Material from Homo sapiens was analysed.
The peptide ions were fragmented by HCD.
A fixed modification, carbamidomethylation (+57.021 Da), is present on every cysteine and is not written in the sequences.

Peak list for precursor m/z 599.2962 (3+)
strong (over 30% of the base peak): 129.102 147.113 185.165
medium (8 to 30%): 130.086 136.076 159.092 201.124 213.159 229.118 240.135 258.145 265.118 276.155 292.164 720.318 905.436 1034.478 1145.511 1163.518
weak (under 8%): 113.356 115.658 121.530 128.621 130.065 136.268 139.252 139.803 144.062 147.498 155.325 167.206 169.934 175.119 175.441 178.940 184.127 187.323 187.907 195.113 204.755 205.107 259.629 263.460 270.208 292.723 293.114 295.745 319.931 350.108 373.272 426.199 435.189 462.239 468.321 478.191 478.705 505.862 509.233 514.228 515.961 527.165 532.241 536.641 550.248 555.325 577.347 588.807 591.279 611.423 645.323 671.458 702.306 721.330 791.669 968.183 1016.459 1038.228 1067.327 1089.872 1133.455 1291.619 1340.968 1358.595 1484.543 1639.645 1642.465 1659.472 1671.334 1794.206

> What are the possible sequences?
IVEYKEEGKEEWEK
Probability: 0.99

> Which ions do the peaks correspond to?
129.102 y1-H2O | 130.086 y1-NH3 | 136.076 immonium Y | 147.113 y1 | 159.092 immonium W | 185.165 a2 | 201.124 VE-CO internal | 213.159 b2 | 229.118 VE internal | 258.145 y2-H2O | 265.118 EY-CO internal | 276.155 y2 | 292.164 YK internal | 293.114 EY internal | 462.239 y3 | 509.233 y8-NH3^2 | 550.248 EYKE internal | 591.279 y4 | 702.306 y5-H2O | 720.318 y5 | 905.436 y7 | 1016.459 y8-H2O | 1034.478 y8 | 1145.511 y9-H2O | 1163.518 y9 | 1291.619 y10

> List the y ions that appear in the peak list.
y1, y2, y3, y4, y5, y7, y8, y9 and y10.

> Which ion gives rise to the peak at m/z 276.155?
mz=276.155; ion=y2; description=the last 2 residues (EK), charge 1+